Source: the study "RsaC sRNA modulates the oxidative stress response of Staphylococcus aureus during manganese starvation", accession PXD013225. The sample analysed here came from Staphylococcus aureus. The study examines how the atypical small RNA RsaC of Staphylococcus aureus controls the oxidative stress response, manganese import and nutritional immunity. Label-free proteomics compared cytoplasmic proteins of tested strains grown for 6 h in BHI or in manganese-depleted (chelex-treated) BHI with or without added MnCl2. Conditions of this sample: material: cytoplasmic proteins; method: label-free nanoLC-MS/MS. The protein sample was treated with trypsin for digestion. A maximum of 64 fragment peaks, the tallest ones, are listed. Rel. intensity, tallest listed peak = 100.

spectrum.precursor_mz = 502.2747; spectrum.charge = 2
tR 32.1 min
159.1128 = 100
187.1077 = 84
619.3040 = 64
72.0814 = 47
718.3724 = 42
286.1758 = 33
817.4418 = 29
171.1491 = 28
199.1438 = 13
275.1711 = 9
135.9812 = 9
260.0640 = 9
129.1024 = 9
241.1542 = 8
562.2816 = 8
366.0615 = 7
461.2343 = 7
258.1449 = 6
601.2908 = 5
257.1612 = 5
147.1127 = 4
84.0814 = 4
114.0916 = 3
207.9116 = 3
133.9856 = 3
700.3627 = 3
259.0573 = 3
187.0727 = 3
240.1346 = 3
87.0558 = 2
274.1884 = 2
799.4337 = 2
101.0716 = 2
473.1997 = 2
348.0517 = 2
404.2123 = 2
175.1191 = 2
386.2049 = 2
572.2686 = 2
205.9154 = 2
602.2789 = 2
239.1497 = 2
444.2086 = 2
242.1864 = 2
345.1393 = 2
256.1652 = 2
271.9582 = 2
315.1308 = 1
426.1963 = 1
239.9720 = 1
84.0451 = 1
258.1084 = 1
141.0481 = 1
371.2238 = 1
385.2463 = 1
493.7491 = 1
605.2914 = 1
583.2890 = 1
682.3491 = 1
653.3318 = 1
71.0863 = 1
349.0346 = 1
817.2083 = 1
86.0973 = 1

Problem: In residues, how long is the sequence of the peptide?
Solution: Peptide length = 10 residues.

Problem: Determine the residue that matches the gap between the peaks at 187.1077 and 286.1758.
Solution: Spacing 99.0681 -> valine (V), residue mass 99.0684.

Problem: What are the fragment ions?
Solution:
159.11 → a2
187.11 → b2
619.30 → y6
72.08 → imm. V
718.37 → y7
286.18 → b3
817.44 → y8
171.15 → internal VV-CO
199.14 → internal VV
275.17 → y2
129.10 → y1-H2O
562.28 → y5
461.23 → y4
258.14 → y2-NH3
601.29 → y6-H2O
257.16 → y2-H2O
147.11 → y1
84.08 → imm. K-NH3
700.36 → y7-H2O
187.07 → internal GE
799.43 → y8-H2O
101.07 → imm. Q
404.21 → y3
386.20 → y3-H2O
602.28 → y6-NH3
444.21 → y4-NH3
345.14 → internal GTGE
256.17 → internal VVG
315.13 → internal GEQ
84.05 → imm. E-H2O
258.11 → internal EQ
385.25 → b4

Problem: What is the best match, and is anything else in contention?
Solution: SVVVGTGEQK, 99%